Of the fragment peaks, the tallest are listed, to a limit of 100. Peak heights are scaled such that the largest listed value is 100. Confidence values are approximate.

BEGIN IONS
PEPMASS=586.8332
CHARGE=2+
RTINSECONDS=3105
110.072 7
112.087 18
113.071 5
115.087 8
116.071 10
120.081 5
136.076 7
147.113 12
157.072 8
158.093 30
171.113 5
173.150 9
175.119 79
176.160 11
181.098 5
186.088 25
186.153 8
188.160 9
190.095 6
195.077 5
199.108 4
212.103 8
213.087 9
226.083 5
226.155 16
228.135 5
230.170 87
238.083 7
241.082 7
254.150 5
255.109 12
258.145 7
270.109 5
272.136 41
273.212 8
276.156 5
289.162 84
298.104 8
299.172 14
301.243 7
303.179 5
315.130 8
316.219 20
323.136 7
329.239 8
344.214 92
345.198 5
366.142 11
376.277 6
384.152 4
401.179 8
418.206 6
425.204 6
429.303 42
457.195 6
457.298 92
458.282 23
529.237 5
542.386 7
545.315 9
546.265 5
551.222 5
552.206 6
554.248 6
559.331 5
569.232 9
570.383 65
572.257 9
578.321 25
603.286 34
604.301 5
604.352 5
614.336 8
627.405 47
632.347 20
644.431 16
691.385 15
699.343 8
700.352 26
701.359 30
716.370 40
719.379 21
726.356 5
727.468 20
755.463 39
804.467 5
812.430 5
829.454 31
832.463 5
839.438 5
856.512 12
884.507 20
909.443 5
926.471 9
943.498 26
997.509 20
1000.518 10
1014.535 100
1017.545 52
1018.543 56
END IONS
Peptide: (tmt)-NILGQENR (very high)
Modifications: a TMT 6/10/11-plex tag on the N-terminus
Elemental formula: C46[13C]4H86N15[15N]O16
Precursor mass error: +0.5 ppm
Intensity explained: 56%
Backbone bonds with an ion: 7 of 7
Protein's organism: Drosophila melanogaster
Residues the ladder does not order: none
Explained peaks:
Imm-R-NH3: 112.087
y1-NH3+: 158.093
internal-LG: 171.113
y1+: 175.119
internal-GQ: 186.088
tag ion: 230.170
y2-NH3+: 272.136
y2+: 289.162
internal-LGQ: 299.172
internal-GQE: 315.130
a1+: 316.219
b1+: 344.214
y3-NH3+: 401.179
y3+: 418.206
a2+: 429.303
b2+: 457.298
y4-NH3+: 529.237
a3+: 542.386
y4+: 546.265
b3+: 570.383
parent-NH3++: 578.321
y5+: 603.286
b4+: 627.405
y6-NH3+: 699.343
y6+: 716.370
a5+: 727.468
b5+: 755.463
y7-NH3+: 812.430
y7+: 829.454
a6+: 856.512
b6+: 884.507

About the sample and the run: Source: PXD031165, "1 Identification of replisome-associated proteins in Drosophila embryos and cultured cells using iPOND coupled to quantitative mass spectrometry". Sample species: Drosophila melanogaster. Experimental condition: extract: iPOND streptavidin pull-down of EdU-labelled nascent chromatin; multiplexed conditions: EdU pulse and thymidine chase replicates. Cleavage enzyme: trypsin. MS2 fragmentation method: HCD.